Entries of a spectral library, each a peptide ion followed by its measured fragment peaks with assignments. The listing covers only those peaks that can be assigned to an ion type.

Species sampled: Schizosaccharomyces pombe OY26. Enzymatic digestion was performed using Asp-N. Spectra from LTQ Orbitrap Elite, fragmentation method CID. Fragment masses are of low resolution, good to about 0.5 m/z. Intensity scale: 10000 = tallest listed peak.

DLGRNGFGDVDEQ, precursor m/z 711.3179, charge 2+
mass=373.19, height=626 = y3-H2O
mass=391.13, height=1051 = y3
mass=442.24, height=676 = b4
mass=490.14, height=533 = y4
mass=516.22, height=1229 = b10^2+
mass=556.23, height=1746 = b5
mass=597.22, height=2139 = y11^2+
mass=613.39, height=1292 = b6
mass=614.49, height=510 = b6 13C
mass=653.75, height=1707 = y12^2+
mass=662.20, height=2275 = y6
mass=663.28, height=875 = y6 13C
mass=760.39, height=4580 = b7
mass=761.40, height=1033 = b7 13C
mass=791.35, height=549 = y7-H2O
mass=800.35, height=460 = b8-NH3
mass=809.32, height=867 = y7
mass=810.22, height=522 = y7 13C
mass=817.39, height=10000 = b8
mass=866.16, height=1059 = y8
mass=915.37, height=553 = b9-NH3
mass=932.35, height=1948 = b9
mass=933.25, height=968 = b9 13C
mass=980.45, height=537 = y9
mass=1014.35, height=775 = b10-NH3
mass=1031.50, height=4272 = b10
mass=1032.43, height=2159 = b10 13C
mass=1129.54, height=471 = b11-NH3
mass=1146.44, height=1686 = b11
mass=1147.60, height=1429 = b11 13C
mass=1193.44, height=758 = y11
mass=1258.45, height=655 = b12-NH3
mass=1275.48, height=2937 = b12
Assignment confidence: confident, 99%

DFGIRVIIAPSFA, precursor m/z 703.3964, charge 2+
mass=235.19, height=286 = a2
mass=237.18, height=365 = y2
mass=403.22, height=434 = y4-H2O
mass=421.22, height=6353 = y4
mass=422.36, height=692 = y4 13C
mass=492.31, height=6426 = y5
mass=493.44, height=886 = y5 13C
mass=589.25, height=473 = b5
mass=605.34, height=1057 = y6
mass=606.46, height=114 = y6 13C
mass=649.88, height=3154 = b12-H2O^2+
mass=658.83, height=1434 = b12^2+
mass=801.48, height=2034 = b7
mass=802.40, height=672 = b7 13C
mass=886.52, height=206 = a8
mass=914.55, height=10000 = b8
mass=915.53, height=2642 = b8 13C
mass=973.51, height=367 = y9
mass=985.65, height=9736 = b9
mass=986.61, height=2109 = b9 13C
mass=1151.80, height=231 = b11-H2O
mass=1152.77, height=121 = b11-H2O 13C
mass=1169.69, height=629 = b11
Assignment confidence: confident, 99%

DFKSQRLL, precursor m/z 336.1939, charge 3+
mass=120.04, height=1768 = imm F
mass=235.13, height=6606 = a2
mass=263.11, height=3347 = b2
mass=303.64, height=1037 = b5^2+
mass=309.07, height=2042 = y5^2+
mass=373.02, height=10000 = y6^2+
mass=391.20, height=870 = b3
mass=401.22, height=1047 = y3
mass=446.65, height=1766 = y7^2+
Assignment confidence: confident, 99%

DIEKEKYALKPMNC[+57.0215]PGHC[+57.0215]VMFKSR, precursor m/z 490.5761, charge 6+
mass=201.06, height=5647 = a2
mass=390.23, height=1524 = y3
mass=464.18, height=4199 = y7^2+
mass=532.66, height=3182 = y8^2+
mass=610.11, height=10000 = b10^2+ or y10^2+
Assignment confidence: confident, 99%

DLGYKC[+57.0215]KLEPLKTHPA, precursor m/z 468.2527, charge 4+
mass=187.20, height=479 = y2
mass=201.01, height=958 = a2
mass=382.28, height=599 = y7^2+
mass=548.18, height=10000 = y14^3+
mass=553.25, height=412 = y5
mass=562.21, height=2040 = b14^3+
mass=577.36, height=329 = b5
mass=647.53, height=200 = y11^2+
Assignment confidence: confident, 99%